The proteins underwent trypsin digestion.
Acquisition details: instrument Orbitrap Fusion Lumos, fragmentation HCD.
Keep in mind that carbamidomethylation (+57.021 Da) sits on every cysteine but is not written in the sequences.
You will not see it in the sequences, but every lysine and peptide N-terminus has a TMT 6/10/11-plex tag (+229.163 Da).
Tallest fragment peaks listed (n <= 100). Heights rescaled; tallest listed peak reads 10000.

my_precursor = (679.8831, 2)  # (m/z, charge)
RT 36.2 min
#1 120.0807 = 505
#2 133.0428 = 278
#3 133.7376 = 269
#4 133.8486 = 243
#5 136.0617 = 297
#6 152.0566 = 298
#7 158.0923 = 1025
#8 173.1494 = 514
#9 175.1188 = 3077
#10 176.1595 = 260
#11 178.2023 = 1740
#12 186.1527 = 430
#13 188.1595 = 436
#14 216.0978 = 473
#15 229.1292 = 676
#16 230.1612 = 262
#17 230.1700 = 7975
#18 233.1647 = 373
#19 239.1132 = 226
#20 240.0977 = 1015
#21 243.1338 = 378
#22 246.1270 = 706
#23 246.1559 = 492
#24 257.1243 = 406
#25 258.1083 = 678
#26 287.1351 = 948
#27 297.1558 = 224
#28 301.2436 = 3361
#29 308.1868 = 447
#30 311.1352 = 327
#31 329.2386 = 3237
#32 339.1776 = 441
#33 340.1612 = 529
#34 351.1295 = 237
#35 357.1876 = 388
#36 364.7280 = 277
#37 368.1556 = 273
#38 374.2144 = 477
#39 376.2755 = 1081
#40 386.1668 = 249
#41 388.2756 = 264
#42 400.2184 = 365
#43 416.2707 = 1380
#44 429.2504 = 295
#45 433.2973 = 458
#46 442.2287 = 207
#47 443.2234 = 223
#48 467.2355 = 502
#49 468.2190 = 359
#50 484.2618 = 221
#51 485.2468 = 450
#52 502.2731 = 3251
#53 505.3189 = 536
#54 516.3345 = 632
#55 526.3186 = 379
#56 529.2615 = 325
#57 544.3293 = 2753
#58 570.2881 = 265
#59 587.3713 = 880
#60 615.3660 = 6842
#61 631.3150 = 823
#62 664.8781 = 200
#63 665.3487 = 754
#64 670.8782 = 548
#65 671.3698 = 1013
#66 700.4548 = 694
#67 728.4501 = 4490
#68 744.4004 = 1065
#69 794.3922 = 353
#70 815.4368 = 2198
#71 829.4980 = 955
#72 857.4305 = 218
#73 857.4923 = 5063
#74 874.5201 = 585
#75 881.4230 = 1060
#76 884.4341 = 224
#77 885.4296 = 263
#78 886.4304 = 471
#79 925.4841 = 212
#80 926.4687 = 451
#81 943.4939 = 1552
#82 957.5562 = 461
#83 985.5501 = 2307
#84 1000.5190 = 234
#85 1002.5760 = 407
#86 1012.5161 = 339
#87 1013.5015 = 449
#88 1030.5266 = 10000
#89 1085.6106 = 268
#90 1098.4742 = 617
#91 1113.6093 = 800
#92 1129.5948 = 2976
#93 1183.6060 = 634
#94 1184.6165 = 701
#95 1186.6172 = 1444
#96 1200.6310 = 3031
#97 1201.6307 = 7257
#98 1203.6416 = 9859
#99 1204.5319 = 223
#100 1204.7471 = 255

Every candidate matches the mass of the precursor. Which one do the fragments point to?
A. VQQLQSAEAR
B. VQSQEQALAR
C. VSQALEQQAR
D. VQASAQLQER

Answer: C, VSQALEQQAR. Matched b and y fragment ions: 5 for A, 8 for B, 17 for C and 5 for D.

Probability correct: 99%
Ions assigned:
158.0923	y1-NH3
175.1188	y1
216.0978	SQ internal
229.1292	y2-NH3
230.1700	whole tag
240.0977	EQ-H2O internal
243.1338	LE internal
246.1559	y2
257.1243	QQ internal
258.1083	EQ internal
287.1351	SQA internal
301.2436	a1
329.2386	b1
357.1876	y3-NH3
368.1556	EQQ-H2O internal
374.2144	y3
386.1668	EQQ internal
388.2756	a2
400.2184	SQAL internal
416.2707	b2
442.2287	QALE internal
484.2618	y4-H2O
485.2468	y4-NH3
502.2731	y4
516.3345	a3
526.3186	b3-H2O
544.3293	b3
587.3713	a4
615.3660	b4
631.3150	y5
670.8782	prec-H2O 2+
671.3698	prec-NH3 2+
700.4548	a5
728.4501	b5
744.4004	y6
815.4368	y7
829.4980	a6
857.4923	b6
925.4841	y8-H2O
926.4687	y8-NH3
943.4939	y8
957.5562	a7
985.5501	b7
1012.5161	y9-H2O
1013.5015	y9-NH3
1030.5266	y9
1085.6106	a8
1113.6093	b8